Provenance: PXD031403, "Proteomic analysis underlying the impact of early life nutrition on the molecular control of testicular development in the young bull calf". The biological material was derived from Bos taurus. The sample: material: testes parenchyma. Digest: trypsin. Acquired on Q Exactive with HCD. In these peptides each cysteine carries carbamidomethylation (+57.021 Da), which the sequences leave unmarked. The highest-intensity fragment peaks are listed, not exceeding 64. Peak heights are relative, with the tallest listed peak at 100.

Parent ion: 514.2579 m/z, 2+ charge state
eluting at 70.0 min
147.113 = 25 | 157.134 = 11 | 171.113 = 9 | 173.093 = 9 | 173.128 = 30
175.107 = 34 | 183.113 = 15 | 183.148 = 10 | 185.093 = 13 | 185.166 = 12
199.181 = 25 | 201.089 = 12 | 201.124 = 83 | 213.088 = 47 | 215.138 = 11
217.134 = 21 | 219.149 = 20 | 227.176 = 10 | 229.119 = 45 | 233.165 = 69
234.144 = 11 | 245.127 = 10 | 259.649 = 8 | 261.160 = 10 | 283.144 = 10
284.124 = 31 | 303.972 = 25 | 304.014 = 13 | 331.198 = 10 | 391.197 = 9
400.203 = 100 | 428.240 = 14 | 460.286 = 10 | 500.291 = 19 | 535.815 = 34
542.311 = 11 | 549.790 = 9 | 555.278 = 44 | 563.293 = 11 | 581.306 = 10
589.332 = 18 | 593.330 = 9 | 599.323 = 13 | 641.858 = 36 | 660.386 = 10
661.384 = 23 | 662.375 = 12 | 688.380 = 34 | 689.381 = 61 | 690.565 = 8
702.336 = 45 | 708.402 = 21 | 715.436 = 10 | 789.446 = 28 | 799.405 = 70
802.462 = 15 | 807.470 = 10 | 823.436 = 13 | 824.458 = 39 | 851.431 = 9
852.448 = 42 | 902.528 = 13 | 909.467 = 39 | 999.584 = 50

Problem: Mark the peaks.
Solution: 147.113 is y1 | 201.124 is a2 | 229.119 is b2 | 234.144 is y2 | 391.197 is y7-H2O++ | 400.203 is y7++ | 555.278 is y5 | 799.405 is y7

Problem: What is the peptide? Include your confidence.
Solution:
* LDPFSSFSK (0.98)
Further peaks fit a co-eluting peptide: LFPDAPLSLEANKK/3 at m/z 514.96, with 261.160 is b2 | 460.286 is y4 | 589.332 is y5 | 789.446 is y7 | 902.528 is y8 | 999.584 is y9